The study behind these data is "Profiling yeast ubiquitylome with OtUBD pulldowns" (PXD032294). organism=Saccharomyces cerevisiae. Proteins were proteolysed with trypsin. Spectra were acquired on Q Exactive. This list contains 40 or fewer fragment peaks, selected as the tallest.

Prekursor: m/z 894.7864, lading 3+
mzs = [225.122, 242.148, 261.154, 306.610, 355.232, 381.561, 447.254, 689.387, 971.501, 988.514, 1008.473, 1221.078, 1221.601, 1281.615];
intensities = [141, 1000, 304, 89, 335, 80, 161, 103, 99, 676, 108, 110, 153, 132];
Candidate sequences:
1. LQILNVNDESFKNYEWIESVNK (fairly high)
Modified residues: none
Monoisotopic mass: 2681.3337 Da
Bond coverage: 5 of 21
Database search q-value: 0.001
From protein: Nucleoporin NUP120 (NUP120, P35729)
Species: Saccharomyces cerevisiae
Observed mass: 2681.337 Da
Peaks accounted for:
225.122 → b2-NH3+
242.148 → b2+
261.154 → y2+
355.232 → b3+
447.254 → y4+
1281.615 → y10+